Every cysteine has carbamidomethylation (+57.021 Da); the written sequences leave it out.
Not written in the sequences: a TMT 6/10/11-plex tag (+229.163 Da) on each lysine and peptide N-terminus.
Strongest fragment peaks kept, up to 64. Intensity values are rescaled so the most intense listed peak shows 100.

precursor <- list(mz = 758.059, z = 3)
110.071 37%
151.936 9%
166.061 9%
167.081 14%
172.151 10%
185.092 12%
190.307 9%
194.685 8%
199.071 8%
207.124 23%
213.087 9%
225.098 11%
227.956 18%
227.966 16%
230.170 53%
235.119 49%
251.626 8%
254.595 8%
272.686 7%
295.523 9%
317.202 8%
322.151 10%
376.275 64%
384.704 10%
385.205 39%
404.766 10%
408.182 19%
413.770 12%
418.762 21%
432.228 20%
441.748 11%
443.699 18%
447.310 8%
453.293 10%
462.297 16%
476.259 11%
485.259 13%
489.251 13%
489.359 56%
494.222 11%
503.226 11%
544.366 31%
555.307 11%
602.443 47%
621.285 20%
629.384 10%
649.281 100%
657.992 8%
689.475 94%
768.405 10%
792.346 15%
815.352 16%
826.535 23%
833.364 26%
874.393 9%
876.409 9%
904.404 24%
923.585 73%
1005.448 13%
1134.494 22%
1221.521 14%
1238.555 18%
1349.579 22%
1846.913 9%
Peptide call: SDGCPSATESQPHSILK (0.99)
Chemical formula: C90[13C]8H160N24[15N]2O33S; Theoretical neutral mass: 2271.1571 Da; Matched intensity: 70%
Fragment assignments:
649.281	b4
689.475	y4
923.585	y6
376.275	y1
489.359	y2
230.170	cleaved tag
235.119	internal PH
602.443	y3
110.071	Imm-H
833.364	b6
904.404	b7
826.535	y5
207.124	internal PH-CO
1349.579	b11
1134.494	b9
432.228	b2
621.285	a4
462.297	y6(2+)
815.352	b6-H2O
792.346	b13(2+)
1221.521	b10
167.081	internal PS-H2O
489.251	b3
1005.448	b8
185.092	internal PS
413.770	y5(2+)
225.098	internal HS
322.151	internal PHS
453.293	y6-H2O(2+)
404.766	y5-H2O(2+)
876.409	a7
317.202	b1

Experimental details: The origin of the sample is Drosophila melanogaster. Sample conditions: material: embryos; time: 18-24 h after egg laying; extract: anti-HA immunoprecipitation; mixed conditions: BRWD3-HA IP and Oregon-R control IP, 3 replicates each. The proteins underwent trypsin digestion. The measurements used Orbitrap Fusion as the mass spectrometer and HCD for fragmentation.